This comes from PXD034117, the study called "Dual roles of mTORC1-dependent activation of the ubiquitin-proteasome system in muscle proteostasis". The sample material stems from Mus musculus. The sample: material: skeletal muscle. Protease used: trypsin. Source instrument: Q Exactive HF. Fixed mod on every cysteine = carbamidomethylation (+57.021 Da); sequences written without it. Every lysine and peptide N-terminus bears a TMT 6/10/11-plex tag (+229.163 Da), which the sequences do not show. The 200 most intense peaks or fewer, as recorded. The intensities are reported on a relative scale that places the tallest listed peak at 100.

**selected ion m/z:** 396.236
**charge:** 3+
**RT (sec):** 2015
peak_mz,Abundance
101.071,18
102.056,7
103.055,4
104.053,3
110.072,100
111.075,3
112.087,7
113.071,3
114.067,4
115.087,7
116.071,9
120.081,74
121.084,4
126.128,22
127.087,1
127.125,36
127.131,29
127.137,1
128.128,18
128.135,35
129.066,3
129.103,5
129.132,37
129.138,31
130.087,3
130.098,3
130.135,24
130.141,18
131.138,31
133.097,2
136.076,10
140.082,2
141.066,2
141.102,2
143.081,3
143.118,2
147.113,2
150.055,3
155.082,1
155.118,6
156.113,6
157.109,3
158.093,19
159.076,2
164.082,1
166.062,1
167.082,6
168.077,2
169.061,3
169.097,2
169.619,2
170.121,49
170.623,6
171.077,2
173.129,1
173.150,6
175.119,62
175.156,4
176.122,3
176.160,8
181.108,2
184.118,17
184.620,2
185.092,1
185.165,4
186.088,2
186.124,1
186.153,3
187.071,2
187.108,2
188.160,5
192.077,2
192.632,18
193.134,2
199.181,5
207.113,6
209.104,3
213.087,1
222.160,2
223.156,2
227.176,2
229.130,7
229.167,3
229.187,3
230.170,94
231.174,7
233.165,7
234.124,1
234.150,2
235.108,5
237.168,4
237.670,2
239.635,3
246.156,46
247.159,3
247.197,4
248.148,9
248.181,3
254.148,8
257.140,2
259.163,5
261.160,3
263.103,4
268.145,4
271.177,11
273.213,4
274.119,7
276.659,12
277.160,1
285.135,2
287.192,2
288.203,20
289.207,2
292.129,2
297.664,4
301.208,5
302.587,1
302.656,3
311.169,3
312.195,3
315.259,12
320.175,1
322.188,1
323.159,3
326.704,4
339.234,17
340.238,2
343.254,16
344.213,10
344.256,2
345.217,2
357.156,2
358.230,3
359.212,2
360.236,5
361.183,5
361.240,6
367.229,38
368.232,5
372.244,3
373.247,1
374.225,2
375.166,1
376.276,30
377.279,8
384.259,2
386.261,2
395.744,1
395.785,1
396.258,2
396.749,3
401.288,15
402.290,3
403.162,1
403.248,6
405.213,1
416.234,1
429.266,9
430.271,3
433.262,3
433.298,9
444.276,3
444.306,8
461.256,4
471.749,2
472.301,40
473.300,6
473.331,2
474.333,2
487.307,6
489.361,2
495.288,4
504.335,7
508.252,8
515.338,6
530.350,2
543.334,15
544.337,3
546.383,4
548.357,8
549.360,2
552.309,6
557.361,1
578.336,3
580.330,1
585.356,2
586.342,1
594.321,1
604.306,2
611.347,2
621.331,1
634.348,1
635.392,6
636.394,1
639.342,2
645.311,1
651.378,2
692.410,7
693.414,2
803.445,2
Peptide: HQGSFILR
Confidence: confident, 99%
Other candidates: none
Formula: C51[13C]4H88N15[15N]O13
Monoisotopic mass: 1185.6821 Da
Cleavages seen: 7 of 7
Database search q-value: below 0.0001
Source protein: Nondiscriminating glutamyl-tRNA synthetase EARS2, mitochondrial (Ears2, Q9CXJ1)
Measured neutral mass: 1185.686 Da
Residues the ladder does not order: none
Assigned peaks: 175.119 y1 +R | 288.203 y2 +L | 401.288 y3 +I | 548.357 y4 +F | 635.392 y5 +S | 692.410 y6 +G | 367.229 b1 +H | 184.118 b1++ | 495.288 b2 +Q | 248.148 b2++ | 552.309 b3 +G | 276.659 b3++ | 639.342 b4 +S | 320.175 b4++ | 157.109 y1-H2O | 158.093 y1-NH3 | 271.177 y2-NH3 | 384.259 y3-NH3 | 192.632 y3-NH3++ | 803.445 y7-NH3 | 239.635 b2-NH3++ | 268.145 b3-NH3++ | 621.331 b4-H2O | 311.169 b4-H2O++ | 339.234 a1 | 611.347 a4 | 186.088 internal-QG | 199.181 internal-IL-CO | 207.113 internal-SF-CO | 227.176 internal-IL | 233.165 internal-FI-CO | 235.108 internal-SF | 261.160 internal-FI | 274.119 internal-GSF-H2O | 292.129 internal-GSF | 405.213 internal-GSFI | 101.071 imm. Q | 110.072 imm. H | 112.087 imm. R-NH3 | 120.081 imm. F | 230.170 intact tag | 126.128 reporter | 127.125 reporter | 127.131 reporter | 127.137 reporter | 128.128 reporter | 128.135 reporter | 129.132 reporter | 129.138 reporter | 130.135 reporter | 130.141 reporter | 131.138 reporter | 111.075 imm. H M+1 | 121.084 imm. F M+1 | 176.122 y1 M+1 | 184.620 b1++ M+1 | 193.134 y3-NH3++ M+1 | 231.174 intact tag M+1 | 277.160 b3++ M+1 | 289.207 y2 M+1 | 340.238 a1 M+1 | 368.232 b1 M+1 | 402.290 y3 M+1 | 549.360 y4 M+1 | 636.394 y5 M+1 | 693.414 y6 M+1
Looks chimeric with: IEAHFDAR, charge 3, m/z 396.55; its peaks: 246.156 y2 | 361.183 y3 | 472.301 b2 | 508.252 y4 | 543.334 b3 | 645.311 y5